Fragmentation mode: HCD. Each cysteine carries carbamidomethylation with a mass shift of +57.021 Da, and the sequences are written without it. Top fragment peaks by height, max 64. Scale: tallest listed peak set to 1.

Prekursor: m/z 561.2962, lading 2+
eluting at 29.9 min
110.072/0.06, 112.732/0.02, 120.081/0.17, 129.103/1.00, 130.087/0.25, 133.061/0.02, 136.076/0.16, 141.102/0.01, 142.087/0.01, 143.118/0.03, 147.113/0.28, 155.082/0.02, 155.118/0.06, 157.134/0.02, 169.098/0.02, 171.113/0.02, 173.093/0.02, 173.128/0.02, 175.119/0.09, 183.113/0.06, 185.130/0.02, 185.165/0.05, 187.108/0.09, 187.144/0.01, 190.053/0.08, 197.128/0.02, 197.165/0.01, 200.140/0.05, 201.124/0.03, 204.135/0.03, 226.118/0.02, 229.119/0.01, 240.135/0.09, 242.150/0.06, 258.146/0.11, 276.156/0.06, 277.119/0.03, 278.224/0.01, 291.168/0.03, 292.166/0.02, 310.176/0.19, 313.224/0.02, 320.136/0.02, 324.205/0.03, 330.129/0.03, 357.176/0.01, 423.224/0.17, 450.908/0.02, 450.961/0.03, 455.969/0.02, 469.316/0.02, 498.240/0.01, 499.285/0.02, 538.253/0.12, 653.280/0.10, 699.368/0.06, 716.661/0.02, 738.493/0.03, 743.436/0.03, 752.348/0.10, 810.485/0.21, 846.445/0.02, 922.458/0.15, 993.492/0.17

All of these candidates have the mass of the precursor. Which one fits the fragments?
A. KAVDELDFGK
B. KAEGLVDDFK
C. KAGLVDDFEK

The answer is C.

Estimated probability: 0.99
Fragment matches:
mz,ion
129.10,y1-H2O
147.11,y1
130.09,y1-NH3
423.22,y3
120.08,imm. F
993.49,y9
922.46,y8
538.25,y4
258.15,y2-H2O
653.28,y5
752.35,y6
240.14,b3-NH3
276.16,y2
183.11,b2-NH3
699.37,b7
242.15,AGL internal
200.14,b2
143.12,GL-CO internal
277.12,FE internal
330.13,VDD internal
469.32,b5
846.45,b8
171.11,GL internal